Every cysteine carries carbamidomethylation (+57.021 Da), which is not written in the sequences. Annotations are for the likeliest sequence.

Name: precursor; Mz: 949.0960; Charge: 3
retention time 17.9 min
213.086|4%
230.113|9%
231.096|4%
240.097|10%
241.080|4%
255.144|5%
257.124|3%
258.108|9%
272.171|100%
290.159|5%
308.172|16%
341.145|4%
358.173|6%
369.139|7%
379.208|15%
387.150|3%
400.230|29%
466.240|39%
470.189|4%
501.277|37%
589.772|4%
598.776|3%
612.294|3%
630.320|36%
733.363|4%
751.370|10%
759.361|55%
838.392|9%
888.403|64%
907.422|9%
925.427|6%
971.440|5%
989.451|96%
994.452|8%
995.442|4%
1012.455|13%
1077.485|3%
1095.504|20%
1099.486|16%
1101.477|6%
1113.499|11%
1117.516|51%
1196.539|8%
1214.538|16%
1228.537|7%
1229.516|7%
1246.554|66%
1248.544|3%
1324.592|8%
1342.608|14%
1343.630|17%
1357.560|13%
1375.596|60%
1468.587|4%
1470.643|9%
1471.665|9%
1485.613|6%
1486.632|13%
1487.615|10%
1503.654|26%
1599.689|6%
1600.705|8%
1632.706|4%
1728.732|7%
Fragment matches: 272.171 (y2); 400.230 (y3); 501.277 (y4); 630.320 (y5); 759.361 (y6); 888.403 (y7); 989.451 (y8); 1117.516 (y9); 1246.554 (y10); 1375.596 (y11); 1503.654 (y12); 308.172 (b3); 379.208 (b4); 466.240 (b5); 751.370 (b8); 925.427 (b10); 1342.608 (b14); 255.144 (y2-NH3); 971.440 (y8-H2O); 1228.537 (y10-H2O); 1229.516 (y10-NH3); 1486.632 (y12-NH3); 995.442 (y17-H2O++); 290.159 (b3-H2O); 733.363 (b8-H2O); 907.422 (b10-H2O); 994.452 (b11-H2O); 1095.504 (b12-H2O); 598.776 (b13-H2O++); 213.086 (internal TE-H2O); 230.113 (internal TQ); 231.096 (internal TE); 240.097 (internal QE-H2O); 257.124 (internal QQ); 258.108 (internal QE); 358.173 (internal TQQ); 369.139 (internal QEE-H2O); 387.150 (internal QEE)
Best hit: GLHASPSTSSSTTQQEEQTEEETQPR (99%)
Monoisotopic mass: 2844.2646 Da | Precursor mass error: +0.6 ppm | Backbone bonds with an ion: 16 of 25 | Protein match: Leucine carboxyl methyltransferase 1 (SMACR_01830, A0A8S9A774)

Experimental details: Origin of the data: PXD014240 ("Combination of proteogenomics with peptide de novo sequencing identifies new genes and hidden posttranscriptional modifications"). The origin of the sample is Sordaria macrospora. Recorded for this sample: strain: R19027 (wild type); genotype: wild type; genome: PRJNA391581; material: mycelium; time: 7 days; medium: BMM liquid medium; method: trypsin digestion, pH 8. Digestion of the proteins employed trypsin.